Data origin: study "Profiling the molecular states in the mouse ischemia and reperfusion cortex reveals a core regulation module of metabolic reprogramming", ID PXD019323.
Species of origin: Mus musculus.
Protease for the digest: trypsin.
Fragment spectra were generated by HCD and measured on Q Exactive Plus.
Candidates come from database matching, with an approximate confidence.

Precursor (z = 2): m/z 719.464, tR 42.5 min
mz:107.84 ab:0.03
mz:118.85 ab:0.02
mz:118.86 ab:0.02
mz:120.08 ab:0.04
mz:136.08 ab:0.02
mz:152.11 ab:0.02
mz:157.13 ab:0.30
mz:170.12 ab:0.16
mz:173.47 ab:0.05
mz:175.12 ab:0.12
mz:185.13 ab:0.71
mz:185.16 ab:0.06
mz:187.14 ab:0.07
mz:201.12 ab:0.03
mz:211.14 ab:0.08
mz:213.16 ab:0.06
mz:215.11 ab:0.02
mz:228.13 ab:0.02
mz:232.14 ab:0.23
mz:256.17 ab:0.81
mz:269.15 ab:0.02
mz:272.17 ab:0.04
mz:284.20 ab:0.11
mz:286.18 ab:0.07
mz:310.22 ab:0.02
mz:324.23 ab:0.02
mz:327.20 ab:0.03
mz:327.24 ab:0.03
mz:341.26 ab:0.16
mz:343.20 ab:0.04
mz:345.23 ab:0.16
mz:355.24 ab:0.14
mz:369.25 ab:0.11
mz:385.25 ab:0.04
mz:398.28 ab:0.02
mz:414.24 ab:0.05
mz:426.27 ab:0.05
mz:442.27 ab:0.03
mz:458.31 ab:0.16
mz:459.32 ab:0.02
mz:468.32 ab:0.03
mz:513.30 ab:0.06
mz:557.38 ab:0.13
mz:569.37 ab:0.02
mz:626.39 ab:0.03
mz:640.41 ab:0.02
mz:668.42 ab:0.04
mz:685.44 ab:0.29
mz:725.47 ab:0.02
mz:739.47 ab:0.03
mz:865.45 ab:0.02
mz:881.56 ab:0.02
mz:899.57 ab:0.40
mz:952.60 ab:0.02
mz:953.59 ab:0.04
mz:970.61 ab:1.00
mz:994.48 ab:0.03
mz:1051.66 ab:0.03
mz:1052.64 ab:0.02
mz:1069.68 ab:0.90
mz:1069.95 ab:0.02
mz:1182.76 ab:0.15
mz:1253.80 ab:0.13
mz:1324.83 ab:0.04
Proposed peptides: {"LAAIVAK[hydroxyisobutyryl]QVLLGR": "90%"}
PTMs: hydroxyisobutyrylation on K7
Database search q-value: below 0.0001
Observed mass: 1436.913 Da
Order not shown by the fragments: none
Annotated peaks: y1 at 175.12, y2 at 232.14, y3 at 345.23, y4 at 458.31, y5 at 557.38, y6 at 685.44, y7 at 899.57, y8 at 970.61, y9 at 1069.68, y10 at 1182.76, y11 at 1253.80, y12 at 1324.83, b2 at 185.13, b3 at 256.17, b4 at 369.25, b5 at 468.32, b8 at 881.56, y2-NH3 at 215.11, y9-NH3 at 1052.64, a2 at 157.13, a4 at 341.26, int. IV-CO at 185.16, int. IV at 213.16, int. QV at 228.13, int. AIV at 284.20, int. AK[hydroxyisobutyryl] at 286.18, int. K[hydroxyisobutyryl]Q at 343.20, int. AAIV at 355.24, int. VAK[hydroxyisobutyryl] at 385.25, int. AK[hydroxyisobutyryl]Q at 414.24, int. K[hydroxyisobutyryl]QV at 442.27, int. VAK[hydroxyisobutyryl]Q at 513.30